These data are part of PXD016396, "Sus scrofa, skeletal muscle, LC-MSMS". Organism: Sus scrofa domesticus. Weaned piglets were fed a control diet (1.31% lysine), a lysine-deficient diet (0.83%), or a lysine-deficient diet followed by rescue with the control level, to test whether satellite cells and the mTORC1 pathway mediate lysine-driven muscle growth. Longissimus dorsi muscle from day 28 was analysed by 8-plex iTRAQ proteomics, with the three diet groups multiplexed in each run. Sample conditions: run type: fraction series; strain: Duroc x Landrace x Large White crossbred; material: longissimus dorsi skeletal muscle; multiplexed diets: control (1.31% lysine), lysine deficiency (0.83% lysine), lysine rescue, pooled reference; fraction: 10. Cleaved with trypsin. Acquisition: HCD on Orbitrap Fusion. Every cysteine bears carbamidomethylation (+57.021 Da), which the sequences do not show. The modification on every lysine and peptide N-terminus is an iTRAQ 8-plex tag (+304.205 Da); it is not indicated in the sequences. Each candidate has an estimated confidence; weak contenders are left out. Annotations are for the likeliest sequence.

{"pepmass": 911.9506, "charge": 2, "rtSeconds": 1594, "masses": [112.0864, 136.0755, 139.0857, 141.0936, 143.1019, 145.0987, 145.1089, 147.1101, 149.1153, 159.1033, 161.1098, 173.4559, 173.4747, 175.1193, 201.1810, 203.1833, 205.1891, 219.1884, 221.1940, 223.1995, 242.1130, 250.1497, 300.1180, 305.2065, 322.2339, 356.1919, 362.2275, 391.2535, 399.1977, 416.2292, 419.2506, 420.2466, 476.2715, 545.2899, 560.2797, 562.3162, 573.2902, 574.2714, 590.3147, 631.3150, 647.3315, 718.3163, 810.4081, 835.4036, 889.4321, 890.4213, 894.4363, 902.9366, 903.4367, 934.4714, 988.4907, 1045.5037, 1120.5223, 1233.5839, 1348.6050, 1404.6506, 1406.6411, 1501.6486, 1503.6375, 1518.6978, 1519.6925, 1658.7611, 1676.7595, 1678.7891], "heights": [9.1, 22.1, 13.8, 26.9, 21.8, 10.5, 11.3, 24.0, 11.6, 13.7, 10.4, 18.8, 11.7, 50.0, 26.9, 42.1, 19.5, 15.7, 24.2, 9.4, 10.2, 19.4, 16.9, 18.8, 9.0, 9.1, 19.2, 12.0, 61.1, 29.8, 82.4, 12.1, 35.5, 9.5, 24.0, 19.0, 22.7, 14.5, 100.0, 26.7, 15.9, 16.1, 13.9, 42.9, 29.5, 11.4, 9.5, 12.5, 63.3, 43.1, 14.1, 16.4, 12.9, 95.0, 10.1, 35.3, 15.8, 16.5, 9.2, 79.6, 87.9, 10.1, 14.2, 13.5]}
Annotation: {"y1": 175.1193, "y4": 416.2292, "y6": 560.2797, "y7": 631.3150, "y9": 835.4036, "y10": 934.4714, "y12": 1120.5223, "y13": 1233.5839, "y15": 1404.6506, "b1": 419.2506, "b2": 476.2715, "b3": 590.3147, "b6": 889.4321, "b7": 988.4907, "b8": 1045.5037, "y4-NH3": 399.1977, "b3-NH3": 573.2902, "a1": 391.2535, "a3": 562.3162, "parent-H2O²⁺": 902.9366, "parent-NH3²⁺": 903.4367, "internal P[Oxidation]GA": 242.1130, "internal P[Oxidation]GE": 300.1180, "Imm-R-NH3": 112.0864}
Leading candidate: NGNP[Oxidation]GEVGFAGSP[Oxidation]GAR 0.75